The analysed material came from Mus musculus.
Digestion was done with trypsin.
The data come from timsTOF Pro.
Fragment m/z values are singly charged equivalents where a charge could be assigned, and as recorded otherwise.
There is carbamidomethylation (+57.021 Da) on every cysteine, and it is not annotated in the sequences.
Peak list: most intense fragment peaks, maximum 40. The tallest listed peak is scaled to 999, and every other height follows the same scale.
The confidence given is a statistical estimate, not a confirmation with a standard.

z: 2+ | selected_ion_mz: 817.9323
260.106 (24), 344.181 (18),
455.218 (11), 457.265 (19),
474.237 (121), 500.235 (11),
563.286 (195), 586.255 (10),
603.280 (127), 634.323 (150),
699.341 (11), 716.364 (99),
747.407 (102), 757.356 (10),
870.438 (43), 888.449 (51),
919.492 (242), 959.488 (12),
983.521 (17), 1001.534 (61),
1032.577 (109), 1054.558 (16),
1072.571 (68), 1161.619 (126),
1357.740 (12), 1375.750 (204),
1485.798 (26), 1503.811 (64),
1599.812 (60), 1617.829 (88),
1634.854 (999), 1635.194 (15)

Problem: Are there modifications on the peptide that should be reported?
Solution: Yes. To be listed: hydroxyisobutyrylation on K3.

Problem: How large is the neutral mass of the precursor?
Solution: In daltons, 1633.850, from (m/z − 1.00728) × 2.

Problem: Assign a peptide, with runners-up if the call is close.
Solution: MQK[+86.0368]EITALAPSTMK
How sure: probable
Other contenders: none

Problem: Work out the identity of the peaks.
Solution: b2 = 260.106 | int. K[+86.0368]E = 344.181 | int. K[+86.0368]EI = 457.265 | b3 = 474.237 | y5 = 563.286 | b4-NH3 = 586.255 | b4 = 603.280 | y6 = 634.323 | b5-NH3 = 699.341 | b5 = 716.364 | y7 = 747.407 | b7-H2O = 870.438 | b7 = 888.449 | y9 = 919.492 | b8-H2O = 983.521 | b8 = 1001.534 | y10 = 1032.577 | b9-H2O = 1054.558 | b9 = 1072.571 | y11 = 1161.619 | y12-H2O = 1357.740 | y12 = 1375.750 | y13-H2O = 1485.798 | y13 = 1503.811 | parent = 1634.854

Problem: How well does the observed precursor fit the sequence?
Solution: The theoretical value, m/z 817.9282, yields a relative error of +5.0 ppm.